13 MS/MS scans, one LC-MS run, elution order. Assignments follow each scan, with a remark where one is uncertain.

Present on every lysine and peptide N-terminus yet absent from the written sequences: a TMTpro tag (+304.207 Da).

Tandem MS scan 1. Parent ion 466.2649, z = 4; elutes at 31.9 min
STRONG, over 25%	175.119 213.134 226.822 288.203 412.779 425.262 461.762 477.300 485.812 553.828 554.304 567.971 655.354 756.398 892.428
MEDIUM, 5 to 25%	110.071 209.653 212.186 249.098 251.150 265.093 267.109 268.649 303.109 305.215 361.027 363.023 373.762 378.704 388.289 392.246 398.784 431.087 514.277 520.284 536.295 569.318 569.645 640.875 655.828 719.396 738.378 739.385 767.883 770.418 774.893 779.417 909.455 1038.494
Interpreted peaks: 110.07: imm(H) | 175.12: y1 | 213.13: y3^2 | 249.10: int. EH-H2O | 251.15: int. HL | 267.11: int. EH | 268.65: y4-H2O^2 | 288.20: y2 | 305.22: whole tag | 378.70: y6^2 | 392.25: b1 | 412.78: b2^2 | 425.26: y3 | 461.76: prec-H2O^4 | 477.30: b3^2 | 536.30: y4-H2O | 553.83: b4^2 | 554.30: y4 | 655.35: y5 | 719.40: b7^2 | 756.40: y6 | 779.42: b8-NH3^2 | 892.43: y7-NH3 | 909.46: y7 | 1038.49: y8
Interpretation: SKEH[+15.9949]TTEHLR [0.90]
PTMs: oxidation on H4
Calculated monoisotopic mass: 1861.0303 Da
Cleavages seen: 9 of 9

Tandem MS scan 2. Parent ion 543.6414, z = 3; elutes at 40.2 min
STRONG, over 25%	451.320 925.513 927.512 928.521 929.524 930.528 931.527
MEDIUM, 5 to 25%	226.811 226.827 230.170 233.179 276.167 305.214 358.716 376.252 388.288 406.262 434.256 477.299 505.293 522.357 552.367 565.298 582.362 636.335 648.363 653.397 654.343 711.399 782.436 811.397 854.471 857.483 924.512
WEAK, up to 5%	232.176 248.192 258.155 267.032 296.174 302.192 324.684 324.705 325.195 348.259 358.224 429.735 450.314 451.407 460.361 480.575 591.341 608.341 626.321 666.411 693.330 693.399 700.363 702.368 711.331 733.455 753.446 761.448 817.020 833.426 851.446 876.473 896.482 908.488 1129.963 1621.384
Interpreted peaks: 305.21: whole tag | 324.71: y3-H2O^2 | 325.20: y3-NH3^2 | 406.26: b1 | 451.32: y1 | 477.30: b2 | 552.37: y2 | 591.34: b3 | 648.36: b4 | 666.41: y3 | 733.46: a5 | 753.45: y4 | 761.45: b5 | 851.45: y5-NH3 | 876.47: b6
Interpretation: TANGIDSNTK [0.90]
PTMs: only the fixed ones
Calculated monoisotopic mass: 1627.9026 Da
Cleavages seen: 9 of 9
Specificity: one end was not made by the enzyme

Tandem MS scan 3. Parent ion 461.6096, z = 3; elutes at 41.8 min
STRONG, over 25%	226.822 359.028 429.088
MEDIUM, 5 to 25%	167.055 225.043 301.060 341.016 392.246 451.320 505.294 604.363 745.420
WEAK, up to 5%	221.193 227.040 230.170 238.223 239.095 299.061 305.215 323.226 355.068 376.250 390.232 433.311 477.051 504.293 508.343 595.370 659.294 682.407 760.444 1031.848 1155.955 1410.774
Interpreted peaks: 305.22: whole tag | 376.25: b1 | 390.23: y5^2 | 433.31: y1-H2O | 451.32: y1 | 504.29: y7^2 | 505.29: b2 | 508.34: y2 | 595.37: y3 | 604.36: b3 | 682.41: y4
Interpretation: AQ[+0.9840]VPSSGK [0.99]
PTMs: deamidation on Q2
Calculated monoisotopic mass: 1381.8062 Da
Cleavages seen: 7 of 7

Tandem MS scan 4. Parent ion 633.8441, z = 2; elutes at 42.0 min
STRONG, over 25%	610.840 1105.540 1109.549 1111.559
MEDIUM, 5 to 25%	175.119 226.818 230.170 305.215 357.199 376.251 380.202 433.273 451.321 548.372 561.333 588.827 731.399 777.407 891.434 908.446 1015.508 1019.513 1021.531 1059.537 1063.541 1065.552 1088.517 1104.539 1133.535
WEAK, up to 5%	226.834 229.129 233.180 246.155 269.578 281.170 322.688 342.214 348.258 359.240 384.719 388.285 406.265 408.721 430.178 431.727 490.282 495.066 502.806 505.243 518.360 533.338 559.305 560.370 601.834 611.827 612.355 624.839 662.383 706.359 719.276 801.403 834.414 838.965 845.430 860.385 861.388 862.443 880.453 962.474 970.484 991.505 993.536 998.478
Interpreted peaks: 175.12: y1 | 229.13: y2-NH3 | 246.16: y2 | 305.22: whole tag | 342.21: y3-NH3 | 348.26: a1 | 359.24: y3 | 376.25: b1 | 433.27: b2 | 490.28: y4 | 533.34: a3 | 561.33: b3 | 624.84: prec-H2O^2 | 662.38: b4 | 706.36: y6 | 777.41: b5 | 834.41: y7 | 880.45: a6 | 891.43: y8 | 908.45: b6 | 993.54: a7 | 1021.53: b7
Interpretation: AGQTS[+27.9949]MIAR [0.80]; alternatively AGQT[+27.9949]SMIAR [0.10]

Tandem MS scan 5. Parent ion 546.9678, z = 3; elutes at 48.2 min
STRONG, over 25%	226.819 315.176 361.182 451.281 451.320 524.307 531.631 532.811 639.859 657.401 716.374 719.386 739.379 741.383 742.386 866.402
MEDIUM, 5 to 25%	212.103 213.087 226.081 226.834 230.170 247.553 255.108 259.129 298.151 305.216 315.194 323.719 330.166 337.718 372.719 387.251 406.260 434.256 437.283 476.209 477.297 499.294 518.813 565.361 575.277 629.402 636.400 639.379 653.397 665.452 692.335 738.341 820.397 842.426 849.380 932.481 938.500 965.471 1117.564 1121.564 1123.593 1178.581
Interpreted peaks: 305.22: whole tag | 337.72: b4^2 | 361.18: y3 | 387.25: b5^2 | 451.28: b6^2 | 476.21: y4 | 532.81: b7^2 | 575.28: y5 | 639.86: b9^2 | 657.40: b4-NH3 | 738.34: y6 | 849.38: y7-NH3 | 866.40: y7 | 965.47: y8 | 1121.56: y10 | 1178.58: y11
Interpretation: RGGVVQYVDAS[+27.9949]R [0.85]
PTMs: formylation on S11
Calculated monoisotopic mass: 1637.8810 Da
Cleavages seen: 8 of 11

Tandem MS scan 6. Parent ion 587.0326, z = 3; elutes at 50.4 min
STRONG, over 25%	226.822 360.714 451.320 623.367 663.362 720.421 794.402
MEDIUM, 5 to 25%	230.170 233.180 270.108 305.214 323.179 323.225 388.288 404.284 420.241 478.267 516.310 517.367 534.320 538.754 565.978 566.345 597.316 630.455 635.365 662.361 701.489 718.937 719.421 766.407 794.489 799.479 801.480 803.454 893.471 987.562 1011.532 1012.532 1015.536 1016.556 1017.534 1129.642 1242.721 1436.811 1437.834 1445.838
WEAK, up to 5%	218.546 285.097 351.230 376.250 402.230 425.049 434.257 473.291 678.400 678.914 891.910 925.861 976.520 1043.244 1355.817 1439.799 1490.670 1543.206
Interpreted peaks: 305.21: whole tag | 404.28: b1 | 451.32: y1 | 517.37: b2 | 630.46: b3 | 678.40: y9^2 | 701.49: b4 | 1129.64: y7 | 1242.72: y8 | 1355.82: y9
Interpretation: VILAETEILK and a sodium ion in place of a proton (+21.982 Da), position not fixed by the fragments [0.35]

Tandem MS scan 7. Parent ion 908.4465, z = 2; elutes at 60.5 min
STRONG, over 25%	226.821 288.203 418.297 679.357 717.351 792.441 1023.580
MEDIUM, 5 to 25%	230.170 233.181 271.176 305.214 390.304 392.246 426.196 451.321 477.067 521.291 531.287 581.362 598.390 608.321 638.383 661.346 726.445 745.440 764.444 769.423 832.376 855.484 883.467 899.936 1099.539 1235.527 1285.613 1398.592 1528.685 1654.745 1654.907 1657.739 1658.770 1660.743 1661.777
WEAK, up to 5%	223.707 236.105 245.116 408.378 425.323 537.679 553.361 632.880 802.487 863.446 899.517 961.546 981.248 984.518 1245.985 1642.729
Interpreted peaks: 271.18: y2-NH3 | 288.20: y2 | 305.21: whole tag | 390.30: a1 | 418.30: b1 | 531.29: y5 | 553.36: a2 | 581.36: b2 | 638.38: b3 | 717.35: y7 | 769.42: b4 | 832.38: y8 | 883.47: b5 | 899.94: prec-NH3^2 | 984.52: b6 | 1099.54: b7 | 1235.53: y12 | 1285.61: b9 | 1398.59: y13 | 1528.69: b12
Interpretation: IYGMNTN[+0.9840]GEGADLR [0.99]
PTMs: deamidation on N7
Calculated monoisotopic mass: 1814.8794 Da
Cleavages seen: 9 of 13

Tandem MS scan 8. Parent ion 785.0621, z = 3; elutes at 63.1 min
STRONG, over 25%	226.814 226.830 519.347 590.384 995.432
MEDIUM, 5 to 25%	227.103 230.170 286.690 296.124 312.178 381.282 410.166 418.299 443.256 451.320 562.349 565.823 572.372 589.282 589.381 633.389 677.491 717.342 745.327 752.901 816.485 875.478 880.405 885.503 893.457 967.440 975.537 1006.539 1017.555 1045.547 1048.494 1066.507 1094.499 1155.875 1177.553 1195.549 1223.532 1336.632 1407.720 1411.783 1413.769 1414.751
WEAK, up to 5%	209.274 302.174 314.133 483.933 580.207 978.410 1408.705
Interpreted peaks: 227.10: int. PE | 296.12: int. PES-H2O | 312.18: y2 | 314.13: int. PES | 418.30: b1 | 519.35: b2 | 572.37: b3-H2O | 589.28: y4 | 590.38: b3 | 717.34: y5 | 816.49: b5 | 880.41: y6 | 885.50: b6-H2O | 978.41: y7-NH3 | 995.43: y7 | 1017.56: b7 | 1094.50: y8 | 1223.53: y9 | 1336.63: y10
Interpretation: LTAPESNLEVS[+27.9949]YQNYHR [0.90]
PTMs: formylation on S11
Calculated monoisotopic mass: 2352.1671 Da
Cleavages seen: 12 of 16

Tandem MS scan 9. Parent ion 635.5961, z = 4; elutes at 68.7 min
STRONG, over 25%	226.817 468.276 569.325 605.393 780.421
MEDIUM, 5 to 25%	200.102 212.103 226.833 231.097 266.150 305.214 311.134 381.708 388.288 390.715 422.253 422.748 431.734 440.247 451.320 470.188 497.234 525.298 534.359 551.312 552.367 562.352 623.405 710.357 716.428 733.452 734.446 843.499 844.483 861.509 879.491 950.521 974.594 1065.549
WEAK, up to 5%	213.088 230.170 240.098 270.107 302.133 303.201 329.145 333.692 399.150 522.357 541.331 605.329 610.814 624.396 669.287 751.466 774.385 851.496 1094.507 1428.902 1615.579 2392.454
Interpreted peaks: none
Interpretation: unassigned

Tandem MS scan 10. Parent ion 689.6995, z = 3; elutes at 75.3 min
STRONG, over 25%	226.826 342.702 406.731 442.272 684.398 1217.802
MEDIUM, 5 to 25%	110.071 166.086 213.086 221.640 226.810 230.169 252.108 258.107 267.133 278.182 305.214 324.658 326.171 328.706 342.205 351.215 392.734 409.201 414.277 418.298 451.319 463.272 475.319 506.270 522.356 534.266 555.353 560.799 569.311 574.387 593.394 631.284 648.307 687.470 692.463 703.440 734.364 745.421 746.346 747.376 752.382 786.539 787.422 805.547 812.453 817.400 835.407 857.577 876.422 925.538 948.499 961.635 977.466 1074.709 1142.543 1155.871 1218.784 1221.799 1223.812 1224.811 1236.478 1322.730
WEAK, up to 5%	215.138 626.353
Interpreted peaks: 110.07: imm(H) | 166.09: y1 | 213.09: int. PD | 221.64: b1^2 | 252.11: int. HN | 258.11: int. EQ | 267.13: y2 | 278.18: b2^2 | 305.21: whole tag | 326.17: int. LPD | 342.70: b3^2 | 406.73: b4^2 | 414.28: a1 | 442.27: b1 | 463.27: b5^2 | 534.27: int. PDLAH | 555.35: b2 | 560.80: b7-NH3^2 | 569.31: b7^2 | 648.31: int. PDLAHN | 684.40: b3 | 746.35: y6 | 812.45: b4 | 925.54: b5 | 1142.54: y10
Interpretation: HLEQLPDLAHNVETF [0.99]
PTMs: only the fixed ones
Calculated monoisotopic mass: 2066.0757 Da
Cleavages seen: 9 of 14
Specificity: one end was not made by the enzyme

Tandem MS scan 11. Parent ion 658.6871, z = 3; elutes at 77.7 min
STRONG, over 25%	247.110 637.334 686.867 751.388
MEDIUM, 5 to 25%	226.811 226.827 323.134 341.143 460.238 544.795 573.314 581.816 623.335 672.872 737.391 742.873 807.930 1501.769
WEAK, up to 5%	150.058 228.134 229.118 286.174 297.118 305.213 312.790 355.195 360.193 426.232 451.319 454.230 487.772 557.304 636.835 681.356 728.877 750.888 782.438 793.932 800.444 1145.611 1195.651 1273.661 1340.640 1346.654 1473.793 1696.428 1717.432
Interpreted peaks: 150.06: y1 | 228.13: int. QV | 229.12: int. VE | 247.11: y2 | 305.21: whole tag | 360.19: y3 | 487.77: b6^2 | 544.80: b7^2 | 637.33: b9^2 | 686.87: b10^2 | 742.87: b11-NH3^2 | 751.39: b11^2 | 807.93: b12^2 | 1145.61: b8 | 1273.66: b9 | 1501.77: b11
Interpretation: DRPMAVNGQVEILPM [0.99]
PTMs: only the fixed ones
Calculated monoisotopic mass: 1973.0399 Da
Cleavages seen: 9 of 14
Specificity: one end was not made by the enzyme

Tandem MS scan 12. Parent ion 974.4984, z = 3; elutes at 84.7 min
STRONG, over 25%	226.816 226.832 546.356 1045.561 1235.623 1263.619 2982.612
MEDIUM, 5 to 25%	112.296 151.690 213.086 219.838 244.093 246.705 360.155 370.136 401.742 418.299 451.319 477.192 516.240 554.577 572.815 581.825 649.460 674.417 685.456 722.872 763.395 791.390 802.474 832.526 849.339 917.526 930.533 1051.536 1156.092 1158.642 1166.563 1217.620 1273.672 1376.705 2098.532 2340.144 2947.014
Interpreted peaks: 360.16: int. PDF | 418.30: b1 | 546.36: b2 | 674.42: b3 | 791.39: y7 | 802.47: b4 | 930.53: b5 | 1045.56: b6 | 1051.54: y9 | 1158.64: b7 | 1166.56: y10 | 1263.62: y11 | 1273.67: b8 | 1376.71: y12
Interpretation: IQQQQDIDNGTLPDFIS[+27.9949]ETASIR [0.35]; alternatively IQQQQDIDNGTLPDFISETAS[+27.9949]IR [0.30]; alternatively IQQQQDIDNGTLPDFISET[+27.9949]ASIR [0.20]

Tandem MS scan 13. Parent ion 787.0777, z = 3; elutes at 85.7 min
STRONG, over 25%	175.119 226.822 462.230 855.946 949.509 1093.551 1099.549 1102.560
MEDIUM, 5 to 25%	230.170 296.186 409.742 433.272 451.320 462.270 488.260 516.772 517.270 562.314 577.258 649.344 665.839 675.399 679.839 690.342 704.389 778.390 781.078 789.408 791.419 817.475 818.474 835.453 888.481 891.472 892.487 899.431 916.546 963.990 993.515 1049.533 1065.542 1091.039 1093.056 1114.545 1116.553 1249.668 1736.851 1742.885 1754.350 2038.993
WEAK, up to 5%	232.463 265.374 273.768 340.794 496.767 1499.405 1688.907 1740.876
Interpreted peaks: none
Interpretation: no peptide assigned

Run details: Cleavage enzyme: trypsin. The instrument was Orbitrap Fusion Lumos.